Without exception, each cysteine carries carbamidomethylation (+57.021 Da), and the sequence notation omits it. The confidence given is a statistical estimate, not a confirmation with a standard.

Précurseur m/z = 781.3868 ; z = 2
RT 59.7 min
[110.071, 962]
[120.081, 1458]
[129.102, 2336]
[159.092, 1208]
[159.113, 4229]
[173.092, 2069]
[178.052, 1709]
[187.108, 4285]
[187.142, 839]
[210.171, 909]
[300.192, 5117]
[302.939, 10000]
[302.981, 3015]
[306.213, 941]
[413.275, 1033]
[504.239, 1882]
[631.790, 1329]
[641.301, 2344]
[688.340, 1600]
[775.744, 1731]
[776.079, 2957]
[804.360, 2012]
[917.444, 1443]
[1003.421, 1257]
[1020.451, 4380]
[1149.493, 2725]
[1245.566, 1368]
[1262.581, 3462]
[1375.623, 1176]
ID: VSLDEDNDRLMVR [0.60]
Observed mass: 1560.759 Da
Peak annotations: b3 (300.192); b2 (187.108); a2 (159.113); y10 (1262.581); y11 2+ (688.340); y10 2+ (631.790)

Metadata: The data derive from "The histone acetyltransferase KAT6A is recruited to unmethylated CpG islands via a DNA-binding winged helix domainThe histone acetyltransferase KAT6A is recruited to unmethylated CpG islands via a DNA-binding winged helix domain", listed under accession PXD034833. Sample from Homo sapiens. Recorded for this sample: strain: HEK293; material: cells; extract: FLAG immunoprecipitation. Peptides were generated by digestion with trypsin. These are HCD spectra acquired on Q Exactive HF.